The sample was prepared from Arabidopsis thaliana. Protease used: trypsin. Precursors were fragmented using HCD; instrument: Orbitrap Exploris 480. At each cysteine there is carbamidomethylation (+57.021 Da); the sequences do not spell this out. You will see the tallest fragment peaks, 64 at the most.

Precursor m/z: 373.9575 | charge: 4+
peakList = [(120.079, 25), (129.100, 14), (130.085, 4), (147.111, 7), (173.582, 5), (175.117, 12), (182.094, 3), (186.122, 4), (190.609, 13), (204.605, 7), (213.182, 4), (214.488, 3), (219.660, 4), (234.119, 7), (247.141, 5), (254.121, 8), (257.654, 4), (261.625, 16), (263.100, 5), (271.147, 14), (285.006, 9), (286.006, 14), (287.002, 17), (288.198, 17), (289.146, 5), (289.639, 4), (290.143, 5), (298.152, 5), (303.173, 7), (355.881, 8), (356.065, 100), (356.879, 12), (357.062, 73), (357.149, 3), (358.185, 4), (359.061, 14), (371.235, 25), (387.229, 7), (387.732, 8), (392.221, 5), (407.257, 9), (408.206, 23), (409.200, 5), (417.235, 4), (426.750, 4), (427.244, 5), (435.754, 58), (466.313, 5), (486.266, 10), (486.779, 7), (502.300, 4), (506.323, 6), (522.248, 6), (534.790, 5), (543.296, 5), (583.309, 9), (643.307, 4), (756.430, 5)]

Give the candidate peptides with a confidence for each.
  NRHNTPSRLELR (99%)

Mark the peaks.
y1 +R = 175.117 | y2 +L = 288.198 | y3 +E = 417.235 | y6++ +SRL = 387.229 | y7++ +P = 435.754 | y9++ +NT = 543.296 | b2 +NR = 271.147 | b3 +H = 408.206 | b3++ = 204.605 | b4 +N = 522.248 | b4++ = 261.625 | y6-NH3 = 756.430 | y7-H2O++ = 426.750 | y7-NH3++ = 427.244 | y9-NH3++ = 534.790 | b2-NH3 = 254.121 | internal PSRLE = 583.309

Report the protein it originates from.
Large ribosomal subunit protein bL33c (rpl33, P56796), residues 38 to 49.

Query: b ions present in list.
b2, b3 and b4.